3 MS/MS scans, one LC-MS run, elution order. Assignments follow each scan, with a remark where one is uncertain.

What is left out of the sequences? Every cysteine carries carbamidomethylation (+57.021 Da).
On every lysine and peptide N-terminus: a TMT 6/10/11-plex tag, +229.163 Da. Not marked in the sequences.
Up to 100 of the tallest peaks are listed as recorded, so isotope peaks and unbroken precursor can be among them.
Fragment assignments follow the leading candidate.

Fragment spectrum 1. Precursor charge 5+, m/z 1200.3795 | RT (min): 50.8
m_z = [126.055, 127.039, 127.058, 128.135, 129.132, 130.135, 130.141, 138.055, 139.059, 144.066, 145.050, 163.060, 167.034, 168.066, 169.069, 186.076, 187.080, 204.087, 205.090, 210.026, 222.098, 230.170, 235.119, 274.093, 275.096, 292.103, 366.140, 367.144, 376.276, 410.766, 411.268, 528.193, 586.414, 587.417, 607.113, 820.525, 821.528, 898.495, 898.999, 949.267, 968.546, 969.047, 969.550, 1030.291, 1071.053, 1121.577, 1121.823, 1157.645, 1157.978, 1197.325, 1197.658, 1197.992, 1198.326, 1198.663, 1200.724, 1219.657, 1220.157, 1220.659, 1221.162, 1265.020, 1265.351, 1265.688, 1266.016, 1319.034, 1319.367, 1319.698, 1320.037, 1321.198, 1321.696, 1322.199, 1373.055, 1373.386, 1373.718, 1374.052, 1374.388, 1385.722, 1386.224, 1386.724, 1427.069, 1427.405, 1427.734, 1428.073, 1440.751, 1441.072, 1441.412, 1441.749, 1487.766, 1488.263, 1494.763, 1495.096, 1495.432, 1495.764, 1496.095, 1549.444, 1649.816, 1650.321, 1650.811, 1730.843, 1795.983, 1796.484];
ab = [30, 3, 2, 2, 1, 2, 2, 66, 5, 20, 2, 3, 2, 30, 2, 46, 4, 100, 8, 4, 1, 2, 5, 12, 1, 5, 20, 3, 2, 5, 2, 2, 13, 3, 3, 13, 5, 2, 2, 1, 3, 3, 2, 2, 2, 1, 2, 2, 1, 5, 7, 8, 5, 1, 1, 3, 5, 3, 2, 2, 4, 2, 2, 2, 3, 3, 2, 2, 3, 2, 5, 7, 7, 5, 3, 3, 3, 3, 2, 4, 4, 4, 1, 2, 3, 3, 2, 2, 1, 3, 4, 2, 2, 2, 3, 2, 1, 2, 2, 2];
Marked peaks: -
Proposed sequence: none found

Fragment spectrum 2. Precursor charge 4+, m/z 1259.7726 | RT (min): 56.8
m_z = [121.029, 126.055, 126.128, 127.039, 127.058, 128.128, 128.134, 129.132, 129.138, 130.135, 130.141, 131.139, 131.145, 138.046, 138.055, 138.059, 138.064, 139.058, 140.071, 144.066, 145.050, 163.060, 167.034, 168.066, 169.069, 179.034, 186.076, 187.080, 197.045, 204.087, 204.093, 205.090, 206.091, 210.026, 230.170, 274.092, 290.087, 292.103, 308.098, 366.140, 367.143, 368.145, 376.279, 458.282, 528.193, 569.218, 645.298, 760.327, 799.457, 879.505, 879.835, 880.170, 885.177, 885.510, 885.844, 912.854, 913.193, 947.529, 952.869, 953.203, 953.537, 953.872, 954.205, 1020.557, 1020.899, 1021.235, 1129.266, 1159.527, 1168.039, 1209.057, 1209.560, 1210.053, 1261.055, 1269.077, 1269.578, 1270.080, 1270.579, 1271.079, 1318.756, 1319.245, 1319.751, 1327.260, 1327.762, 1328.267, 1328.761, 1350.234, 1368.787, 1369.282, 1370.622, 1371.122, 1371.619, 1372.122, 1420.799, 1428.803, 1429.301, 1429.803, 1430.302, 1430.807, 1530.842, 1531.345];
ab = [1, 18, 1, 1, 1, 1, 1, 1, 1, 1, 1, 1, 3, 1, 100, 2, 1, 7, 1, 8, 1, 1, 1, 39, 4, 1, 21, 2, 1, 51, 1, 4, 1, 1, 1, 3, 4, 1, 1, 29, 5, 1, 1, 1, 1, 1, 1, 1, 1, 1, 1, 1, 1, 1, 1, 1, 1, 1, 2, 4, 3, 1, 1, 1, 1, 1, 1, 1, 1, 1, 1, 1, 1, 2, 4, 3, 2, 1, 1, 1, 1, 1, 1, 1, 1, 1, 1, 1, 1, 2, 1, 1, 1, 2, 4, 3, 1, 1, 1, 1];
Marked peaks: -
Proposed sequence: unassigned

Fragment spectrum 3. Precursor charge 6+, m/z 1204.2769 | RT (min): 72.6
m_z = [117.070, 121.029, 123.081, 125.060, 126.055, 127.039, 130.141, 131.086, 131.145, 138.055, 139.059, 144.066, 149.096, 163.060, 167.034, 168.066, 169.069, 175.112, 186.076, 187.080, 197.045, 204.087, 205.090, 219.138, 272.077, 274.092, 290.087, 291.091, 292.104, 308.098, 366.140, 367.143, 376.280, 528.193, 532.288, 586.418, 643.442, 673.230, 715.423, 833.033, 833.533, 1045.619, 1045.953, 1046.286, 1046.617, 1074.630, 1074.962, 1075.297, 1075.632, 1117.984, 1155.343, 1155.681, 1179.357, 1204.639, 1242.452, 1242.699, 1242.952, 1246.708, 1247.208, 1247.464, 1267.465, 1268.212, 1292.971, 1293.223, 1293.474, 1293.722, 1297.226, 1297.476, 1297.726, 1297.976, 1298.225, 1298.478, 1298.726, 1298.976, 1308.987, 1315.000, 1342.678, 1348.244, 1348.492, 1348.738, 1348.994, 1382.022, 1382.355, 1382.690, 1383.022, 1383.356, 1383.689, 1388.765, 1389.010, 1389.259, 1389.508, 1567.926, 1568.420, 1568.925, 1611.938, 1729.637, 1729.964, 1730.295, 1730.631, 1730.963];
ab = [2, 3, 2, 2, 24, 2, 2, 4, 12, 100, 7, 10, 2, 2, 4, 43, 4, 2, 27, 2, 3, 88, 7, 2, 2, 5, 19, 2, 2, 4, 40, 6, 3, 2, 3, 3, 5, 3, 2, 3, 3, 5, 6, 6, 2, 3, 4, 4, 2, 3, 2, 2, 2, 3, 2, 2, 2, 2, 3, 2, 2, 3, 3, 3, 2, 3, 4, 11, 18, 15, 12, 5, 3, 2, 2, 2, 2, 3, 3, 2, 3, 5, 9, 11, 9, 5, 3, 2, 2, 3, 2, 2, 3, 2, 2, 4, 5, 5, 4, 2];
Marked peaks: reporter 130.141 | reporter 131.145 | ox HexNAc fragment 138.055 | ox HexNAc fragment 13C 139.059 | ox HexNAc fragment 144.066 | ox HexNAc-2H2O 168.066 | ox HexNAc-2H2O 13C 169.069 | ox HexNAc-H2O 186.076 | ox HexNAc-H2O 13C 187.080 | ox HexNAc 204.087 | ox HexNAc 13C 205.090 | ox NeuAc-H2O 274.092 | ox NeuAc 292.104 | ox HexHexNAc 366.140 | ox HexHexNAc 13C 367.143 | y1+ 376.280 | ox Hex2HexNAc 528.193 | b5+ 715.423 | y11++ 833.033 | y11++ 13C 833.533 | y22+++ 1045.619 | y22+++ 13C 1045.953 | y22+++ 13C2 1046.286 | y22+++ 13C3 1046.617 | y23+++ 1074.630 | y23+++ 13C 1074.962 | y23+++ 13C2 1075.297 | y23+++ 13C3 1075.632 | Y1++++ 1297.226 | Y1++++ 13C 1297.476 | Y1++++ 13C2 1297.726 | Y1++++ 13C3 1297.976 | y22++ 1567.926 | y22++ 13C 1568.420 | y22++ 13C2 1568.925
Proposed sequence: SLGEVNFTATAEALQSPELCGNKLTEVPALVHKDTVVK, glycosylated (about 2238 Da of glycan, composition uncertain)
P(correct): 90%

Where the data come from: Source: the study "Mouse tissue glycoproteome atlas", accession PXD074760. The sample derives from Mus musculus. Sample conditions: strain: C57BL/6N; material: small intestine; extract: glycopeptide enriched (ZIC-HILIC); sex: 5 male and 5 female mice plus pooled reference in one TMT set. The digesting enzyme was trypsin. For these measurements the instrument was Orbitrap Exploris 240 and fragmentation was done by HCD.